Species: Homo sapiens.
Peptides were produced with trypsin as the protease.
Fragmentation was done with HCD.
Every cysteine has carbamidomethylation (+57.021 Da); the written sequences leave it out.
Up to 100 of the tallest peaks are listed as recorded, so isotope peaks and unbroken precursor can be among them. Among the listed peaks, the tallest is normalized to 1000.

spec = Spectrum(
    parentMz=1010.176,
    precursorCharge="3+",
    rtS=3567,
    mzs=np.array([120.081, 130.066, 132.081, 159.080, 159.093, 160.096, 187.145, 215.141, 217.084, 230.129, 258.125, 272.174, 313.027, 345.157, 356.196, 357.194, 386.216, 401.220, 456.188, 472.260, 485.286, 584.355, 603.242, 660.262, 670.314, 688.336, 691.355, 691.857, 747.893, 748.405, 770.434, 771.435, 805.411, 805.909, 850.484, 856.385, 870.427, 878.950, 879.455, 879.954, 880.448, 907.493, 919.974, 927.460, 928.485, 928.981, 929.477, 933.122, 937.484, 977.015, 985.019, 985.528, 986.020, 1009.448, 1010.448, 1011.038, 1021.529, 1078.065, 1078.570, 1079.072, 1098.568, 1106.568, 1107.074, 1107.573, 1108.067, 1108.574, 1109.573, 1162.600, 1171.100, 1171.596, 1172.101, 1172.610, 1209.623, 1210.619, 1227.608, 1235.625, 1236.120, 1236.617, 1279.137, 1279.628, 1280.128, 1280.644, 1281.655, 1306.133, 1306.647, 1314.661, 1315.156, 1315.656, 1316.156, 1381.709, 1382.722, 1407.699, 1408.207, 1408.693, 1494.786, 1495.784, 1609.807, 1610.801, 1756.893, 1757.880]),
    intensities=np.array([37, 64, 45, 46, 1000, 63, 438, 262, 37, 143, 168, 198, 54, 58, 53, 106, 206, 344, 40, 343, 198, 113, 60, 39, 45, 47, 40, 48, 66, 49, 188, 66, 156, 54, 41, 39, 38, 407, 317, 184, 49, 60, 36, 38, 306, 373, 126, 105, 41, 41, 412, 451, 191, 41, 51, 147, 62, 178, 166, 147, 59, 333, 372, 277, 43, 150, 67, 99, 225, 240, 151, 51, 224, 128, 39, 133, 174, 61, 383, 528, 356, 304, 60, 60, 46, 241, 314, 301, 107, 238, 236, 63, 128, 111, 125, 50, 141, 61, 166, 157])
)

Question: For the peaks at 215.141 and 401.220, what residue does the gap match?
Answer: The gap comes to 186.079. The residue that fits is tryptophan (W), residue mass 186.079.

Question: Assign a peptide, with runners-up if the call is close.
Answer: TLWASEEGWLVFDITATSNHWVVNPR
How sure: very strong

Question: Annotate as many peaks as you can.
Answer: 272.174 (y2), 386.216 (y3), 485.286 (y4), 584.355 (y5), 770.434 (y6), 907.493 (y7), 1021.529 (y8), 1209.623 (y10), 1381.709 (y12), 691.355 (y12++), 1494.786 (y13), 747.893 (y13++), 1609.807 (y14), 805.411 (y14++), 1756.893 (y15), 878.950 (y15++), 928.485 (y16++), 985.019 (y17++), 1078.065 (y18++), 1106.568 (y19++), 1171.100 (y20++), 1235.625 (y21++), 1279.137 (y22++), 1314.661 (y23++), 1407.699 (y24++), 215.141 (b2), 401.220 (b3), 472.260 (b4), 688.336 (b6), 870.427 (y15-NH3++), 919.974 (y16-NH3++), 1162.600 (y20-NH3++), 1306.133 (y23-NH3++), 670.314 (b6-H2O), 856.385 (b8-H2O), 187.145 (a2), 217.084 (int(SE)), 230.129 (int(WA-CO)), 258.125 (int(WA)), 345.157 (int(WAS)), 357.194 (int(GWL)), 120.081 (immonium F), 159.093 (immonium W), 160.096 (immonium W 13C), 691.857 (y12++ 13C), 771.435 (y6 13C), 805.909 (y14++ 13C), 879.455 (y15++ 13C), 879.954 (y15++ 13C2), 880.448 (y15++ 13C3), 928.981 (y16++ 13C), 929.477 (y16++ 13C2), 985.528 (y17++ 13C), 1078.570 (y18++ 13C), 1079.072 (y18++ 13C2), 1107.074 (y19++ 13C), 1107.573 (y19++ 13C2), 1108.067 (y19++ 13C3), 1171.596 (y20++ 13C), 1172.101 (y20++ 13C2), 1172.610 (y20++ 13C3), 1210.619 (y10 13C), 1236.120 (y21++ 13C), 1236.617 (y21++ 13C2), 1279.628 (y22++ 13C), 1280.128 (y22++ 13C2), 1315.156 (y23++ 13C), 1315.656 (y23++ 13C2), 1316.156 (y23++ 13C3), 1382.722 (y12 13C), 1408.207 (y24++ 13C), 1495.784 (y13 13C), 1610.801 (y14 13C)